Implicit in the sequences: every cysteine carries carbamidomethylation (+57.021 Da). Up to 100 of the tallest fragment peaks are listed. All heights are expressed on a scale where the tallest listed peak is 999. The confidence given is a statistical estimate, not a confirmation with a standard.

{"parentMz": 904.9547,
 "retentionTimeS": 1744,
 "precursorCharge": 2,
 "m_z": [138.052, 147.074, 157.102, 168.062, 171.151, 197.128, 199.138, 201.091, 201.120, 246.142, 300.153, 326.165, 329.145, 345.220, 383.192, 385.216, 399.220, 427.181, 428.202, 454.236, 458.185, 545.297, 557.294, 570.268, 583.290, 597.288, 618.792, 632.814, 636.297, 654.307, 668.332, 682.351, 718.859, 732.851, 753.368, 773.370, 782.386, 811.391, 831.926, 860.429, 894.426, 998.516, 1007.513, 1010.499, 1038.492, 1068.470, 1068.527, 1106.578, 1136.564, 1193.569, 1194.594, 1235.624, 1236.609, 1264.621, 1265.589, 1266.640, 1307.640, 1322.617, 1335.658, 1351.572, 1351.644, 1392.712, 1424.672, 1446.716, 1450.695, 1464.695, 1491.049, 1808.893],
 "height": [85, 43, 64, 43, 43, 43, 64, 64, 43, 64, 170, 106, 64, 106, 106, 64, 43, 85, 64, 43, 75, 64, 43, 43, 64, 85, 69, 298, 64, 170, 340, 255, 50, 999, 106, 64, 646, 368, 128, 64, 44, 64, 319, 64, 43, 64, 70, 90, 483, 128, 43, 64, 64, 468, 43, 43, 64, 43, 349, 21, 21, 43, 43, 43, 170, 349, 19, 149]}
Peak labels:
147.074 y2 +GA
246.142 y3 +V
345.220 y4 +V
545.297 y6 +AE
998.516 y11
1424.672 y15
385.216 b3 +IDR
682.351 b6 +PAE
811.391 b7 +E
1007.513 b9 +PV
1136.564 b10 +E
1193.569 b11 +G
597.288 b11 2+
1264.621 b12 +A
632.814 b12 2+
1335.658 b13 +A
668.332 b13 2+
1464.695 b14 +E
732.851 b14 2+
782.386 b15 2+ +V
831.926 b16 2+ +V
860.429 b17 2+ +G
773.370 b15-H2O 2+
201.120 a2
1808.893 precursor
197.128 internal PV
300.153 internal AEV
329.145 internal EGAA
383.192 internal PVEG
427.181 internal PAEE
Top candidate: IDRPAEEPVEGAAEVVGA, 0.99
Modifications: none | Molecular formula: C77H125N21O29 | Monoisotopic mass: 1807.8952 Da | Precursor mass error: -0.2 ppm | Share of listed intensity explained: 73% | Bonds covered: 12 of 17 | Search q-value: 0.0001 | Protein: 40S ribosomal protein like (CEY00_Acc04245, A0A2R6RUY4) | Location: 240-257 | Species: Actinidia chinensis | Observed mass: 1807.895 Da | Residues whose order the peaks leave open: I1-R3, P4-E6, P8-V9

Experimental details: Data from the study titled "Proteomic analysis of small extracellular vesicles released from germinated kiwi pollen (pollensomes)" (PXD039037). The analysed material came from Actinidia chinensis. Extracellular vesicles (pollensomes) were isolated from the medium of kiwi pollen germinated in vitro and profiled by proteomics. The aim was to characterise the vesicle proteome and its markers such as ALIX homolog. Sample details: material: extracellular vesicles from pollen; treatment: germinated pollen; medium: germination medium (10% sucrose, boric acid, calcium nitrate). The proteins had been digested by trypsin. Tandem mass spectra were obtained on TripleTOF 6600.